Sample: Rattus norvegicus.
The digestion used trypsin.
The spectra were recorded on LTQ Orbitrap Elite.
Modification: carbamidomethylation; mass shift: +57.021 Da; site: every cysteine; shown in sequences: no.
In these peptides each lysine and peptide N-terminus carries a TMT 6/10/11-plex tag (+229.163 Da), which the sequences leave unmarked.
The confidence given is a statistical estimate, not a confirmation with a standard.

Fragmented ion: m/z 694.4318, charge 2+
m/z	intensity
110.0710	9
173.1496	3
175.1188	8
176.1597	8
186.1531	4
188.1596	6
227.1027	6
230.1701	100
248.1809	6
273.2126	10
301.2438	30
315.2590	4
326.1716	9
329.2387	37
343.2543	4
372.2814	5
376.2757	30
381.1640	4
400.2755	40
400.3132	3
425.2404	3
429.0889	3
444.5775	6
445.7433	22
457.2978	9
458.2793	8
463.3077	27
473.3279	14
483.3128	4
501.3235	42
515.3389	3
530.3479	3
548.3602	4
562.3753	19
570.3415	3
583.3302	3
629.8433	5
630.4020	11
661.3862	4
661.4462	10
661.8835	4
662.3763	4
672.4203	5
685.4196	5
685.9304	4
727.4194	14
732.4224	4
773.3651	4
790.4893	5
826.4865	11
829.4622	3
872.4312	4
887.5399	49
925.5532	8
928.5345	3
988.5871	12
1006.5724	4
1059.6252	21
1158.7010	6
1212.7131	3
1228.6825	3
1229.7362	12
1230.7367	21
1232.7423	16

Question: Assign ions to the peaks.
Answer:
| m/z | ion |
|---|---|
| 376.2757 | y1 +K |
| 463.3077 | y2 +S |
| 562.3753 | y3 +V |
| 661.4462 | y4 +V |
| 790.4893 | y5 +E |
| 887.5399 | y6 +P |
| 988.5871 | y7 +T |
| 1059.6252 | y8 +A |
| 329.2387 | b1 +V |
| 400.2755 | b2 +A |
| 501.3235 | b3 +T |
| 727.4194 | b5 +PE |
| 826.4865 | b6 +V |
| 925.5532 | b7 +V |
| 483.3128 | b3-H2O |
| 301.2438 | a1 |
| 372.2814 | a2 |
| 473.3279 | a3 |
| 685.4196 | precursor-H2O^2 |
| 227.1027 | internal PE |
| 326.1716 | internal PEV |
| 425.2404 | internal PEVV |
| 230.1701 | intact tag |

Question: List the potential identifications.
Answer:
#1 VATPEVVSK: 99%

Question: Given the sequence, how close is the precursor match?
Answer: theoretical_mz=694.4317; error=+0.2 ppm.

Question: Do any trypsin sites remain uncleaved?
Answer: None were missed.

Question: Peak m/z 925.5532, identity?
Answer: The peak at m/z 925.5532 is assigned to b7, which represents the first 7 residues (VATPEVV), charge 1+.

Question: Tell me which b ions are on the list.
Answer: b1, b2, b3, b5, b6 and b7.